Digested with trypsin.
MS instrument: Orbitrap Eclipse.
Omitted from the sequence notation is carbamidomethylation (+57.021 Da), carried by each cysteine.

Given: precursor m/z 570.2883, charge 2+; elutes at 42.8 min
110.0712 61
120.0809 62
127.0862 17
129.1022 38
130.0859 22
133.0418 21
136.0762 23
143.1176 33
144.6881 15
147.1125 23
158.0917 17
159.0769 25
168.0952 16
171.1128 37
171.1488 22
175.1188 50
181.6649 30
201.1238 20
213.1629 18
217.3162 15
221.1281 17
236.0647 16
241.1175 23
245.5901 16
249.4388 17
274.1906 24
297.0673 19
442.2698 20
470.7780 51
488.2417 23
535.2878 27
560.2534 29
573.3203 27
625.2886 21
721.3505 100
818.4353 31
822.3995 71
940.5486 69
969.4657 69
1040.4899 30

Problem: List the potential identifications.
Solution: VAFTGETTTGR
Estimated probability: 0.99

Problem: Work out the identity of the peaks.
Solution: 120.0809 -> F immonium; 143.1176 -> a2; 158.0917 -> y1-NH3; 171.1128 -> b2; 175.1188 -> y1; 535.2878 -> y5; 721.3505 -> y7; 822.3995 -> y8; 969.4657 -> y9; 1040.4899 -> y10

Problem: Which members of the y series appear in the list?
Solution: y1, y5, y7, y8, y9 and y10.

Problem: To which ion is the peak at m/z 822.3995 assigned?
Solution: m/z 822.3995 corresponds to y8, i.e. the last 8 residues (TGETTTGR), charge 1+.